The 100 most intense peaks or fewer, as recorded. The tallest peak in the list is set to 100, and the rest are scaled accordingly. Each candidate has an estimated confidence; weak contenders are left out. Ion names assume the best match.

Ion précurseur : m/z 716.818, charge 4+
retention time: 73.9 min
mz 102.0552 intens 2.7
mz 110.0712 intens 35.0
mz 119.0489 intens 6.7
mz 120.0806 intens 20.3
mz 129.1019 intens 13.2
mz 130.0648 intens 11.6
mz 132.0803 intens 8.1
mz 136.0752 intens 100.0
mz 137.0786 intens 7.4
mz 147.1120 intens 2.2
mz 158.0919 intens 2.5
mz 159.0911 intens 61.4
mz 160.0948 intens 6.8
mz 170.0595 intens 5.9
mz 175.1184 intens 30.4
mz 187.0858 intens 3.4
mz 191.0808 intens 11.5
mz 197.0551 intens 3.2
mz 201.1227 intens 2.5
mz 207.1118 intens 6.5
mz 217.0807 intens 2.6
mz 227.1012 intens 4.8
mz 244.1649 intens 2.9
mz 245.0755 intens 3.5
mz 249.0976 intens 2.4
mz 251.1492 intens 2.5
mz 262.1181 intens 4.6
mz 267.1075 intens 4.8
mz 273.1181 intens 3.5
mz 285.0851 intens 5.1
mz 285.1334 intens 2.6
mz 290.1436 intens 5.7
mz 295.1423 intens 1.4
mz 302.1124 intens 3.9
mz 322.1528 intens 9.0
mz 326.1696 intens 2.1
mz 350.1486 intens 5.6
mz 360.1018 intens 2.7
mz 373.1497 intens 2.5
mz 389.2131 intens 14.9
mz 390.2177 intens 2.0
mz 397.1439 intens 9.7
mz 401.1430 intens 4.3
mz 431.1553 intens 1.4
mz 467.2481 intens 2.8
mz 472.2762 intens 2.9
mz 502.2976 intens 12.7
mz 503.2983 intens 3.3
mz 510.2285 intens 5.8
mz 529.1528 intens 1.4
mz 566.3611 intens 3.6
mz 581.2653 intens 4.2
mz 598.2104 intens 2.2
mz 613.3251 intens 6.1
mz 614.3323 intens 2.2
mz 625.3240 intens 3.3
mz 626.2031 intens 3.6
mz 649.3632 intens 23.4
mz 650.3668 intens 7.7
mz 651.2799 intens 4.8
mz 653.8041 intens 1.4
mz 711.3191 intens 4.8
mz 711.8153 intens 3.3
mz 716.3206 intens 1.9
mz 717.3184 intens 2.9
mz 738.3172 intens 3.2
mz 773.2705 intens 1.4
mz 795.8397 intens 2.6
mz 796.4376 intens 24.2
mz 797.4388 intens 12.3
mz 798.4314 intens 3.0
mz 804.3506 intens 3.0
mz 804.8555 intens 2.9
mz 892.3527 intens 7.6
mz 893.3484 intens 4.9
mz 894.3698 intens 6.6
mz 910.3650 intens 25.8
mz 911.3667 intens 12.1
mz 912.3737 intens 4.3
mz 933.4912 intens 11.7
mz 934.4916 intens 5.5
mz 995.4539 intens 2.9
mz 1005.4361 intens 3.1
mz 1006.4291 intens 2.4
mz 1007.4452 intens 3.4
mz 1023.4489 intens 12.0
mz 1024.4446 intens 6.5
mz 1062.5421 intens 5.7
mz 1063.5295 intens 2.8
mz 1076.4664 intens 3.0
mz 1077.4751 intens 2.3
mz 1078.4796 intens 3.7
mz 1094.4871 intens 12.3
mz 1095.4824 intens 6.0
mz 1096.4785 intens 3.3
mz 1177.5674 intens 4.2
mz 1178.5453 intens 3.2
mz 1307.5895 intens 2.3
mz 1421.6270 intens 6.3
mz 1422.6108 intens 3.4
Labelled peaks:
- 175.1184: y1
- 290.1436: y2
- 389.2131: y3
- 502.2976: y4
- 649.3632: y5
- 796.4376: y6
- 933.4912: y7
- 467.2481: y7^2
- 1062.5421: y8
- 1177.5674: y9
- 653.8041: y10^2
- 1421.6270: y11
- 711.3191: y11^2
- 804.3506: y12^2
- 401.1430: b3
- 651.2799: b5
- 738.3172: b6
- 910.3650: b8
- 1023.4489: b9
- 1094.4871: b10
- 158.0919: y1-17
- 273.1181: y2-17
- 795.8397: y12-17^2
- 197.0551: b2-18
- 892.3527: b8-18
- 1005.4361: b9-18
- 1076.4664: b10-18
- 373.1497: a3
- 995.4539: a9
- 217.0807: internal DE-28
- 245.0755: internal DE
- 249.0976: internal EH-18
- 251.1492: internal LH
- 267.1075: internal EH
- 285.1334: internal HF
- 295.1423: internal FF
- 302.1124: internal WD
- 322.1528: internal YW-28
- 350.1486: internal YW
- 360.1018: internal DED
- 397.1439: internal HSGD
- 431.1553: internal WDE
- 102.0552: imm(E)
- 110.0712: imm(H)
- 120.0806: imm(F)
- 136.0752: imm(Y)
- 159.0911: imm(W)
- 137.0786: imm(Y) iso1
- 160.0948: imm(W) iso1
- 390.2177: y3 iso1
- 503.2983: y4 iso1
- 650.3668: y5 iso1
- 711.8153: y11^2 iso1
- 797.4388: y6 iso1
- 804.8555: y12^2 iso1
- 893.3484: b8-18 iso1
- 911.3667: b8 iso1
- 912.3737: b8 iso2
- 934.4916: y7 iso1
- 1024.4446: b9 iso1
- 1077.4751: b10-18 iso1
- 1095.4824: b10 iso1
- 1096.4785: b10 iso2
Top candidate: [Acetyl]-DGWLHSGDIAYWDEDEHFFIVDR [0.45] or [Acetyl]-DGWLHSGDLAYWDEDEHFFIVDR [0.45]
The sequence fits with Ile and with Leu.
Observed mass: 2863.243 Da

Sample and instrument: The peptides come from proteins digested with trypsin. Fragmentation was carried out by HCD, with Q Exactive as the instrument.